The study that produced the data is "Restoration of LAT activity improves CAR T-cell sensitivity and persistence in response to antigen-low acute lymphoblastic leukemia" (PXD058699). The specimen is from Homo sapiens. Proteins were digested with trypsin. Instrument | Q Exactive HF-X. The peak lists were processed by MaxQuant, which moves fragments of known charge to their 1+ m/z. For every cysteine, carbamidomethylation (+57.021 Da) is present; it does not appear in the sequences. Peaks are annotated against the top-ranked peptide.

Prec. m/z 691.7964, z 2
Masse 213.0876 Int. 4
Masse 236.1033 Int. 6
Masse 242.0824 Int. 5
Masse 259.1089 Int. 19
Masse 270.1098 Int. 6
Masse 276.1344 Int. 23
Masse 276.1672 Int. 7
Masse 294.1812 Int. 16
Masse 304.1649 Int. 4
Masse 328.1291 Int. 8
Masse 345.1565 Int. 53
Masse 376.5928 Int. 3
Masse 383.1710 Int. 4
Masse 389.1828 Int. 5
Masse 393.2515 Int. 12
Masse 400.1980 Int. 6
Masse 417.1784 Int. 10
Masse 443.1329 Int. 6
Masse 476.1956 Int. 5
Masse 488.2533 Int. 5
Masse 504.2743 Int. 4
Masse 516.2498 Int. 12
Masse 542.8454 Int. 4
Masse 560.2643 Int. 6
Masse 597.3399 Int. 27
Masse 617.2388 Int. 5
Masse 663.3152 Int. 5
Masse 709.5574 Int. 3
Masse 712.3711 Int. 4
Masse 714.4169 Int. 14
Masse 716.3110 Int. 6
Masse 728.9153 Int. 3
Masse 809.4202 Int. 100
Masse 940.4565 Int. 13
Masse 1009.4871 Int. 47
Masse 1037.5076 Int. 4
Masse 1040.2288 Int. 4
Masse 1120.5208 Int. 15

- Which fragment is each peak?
  294.1812 → y2 +FK
393.2515 → y3 +V
597.3399 → y5 +GF
712.3711 → y6 +D
809.4202 → y7 +P
940.4565 → y8 +M
276.1344 → b2 +FQ
443.1329 → b3 +S(+79.97)
1009.4871 → y9-H3PO4
259.1089 → b2-NH3
345.1565 → b3-H3PO4
476.1956 → b4-H3PO4
213.0876 → PD internal
270.1098 → PDG internal
304.1649 → GFV internal
417.1784 → PDGF internal
663.3152 → PDGFVF internal

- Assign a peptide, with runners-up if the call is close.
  {"FQS(+79.97)MPDGFVFK": "secure"}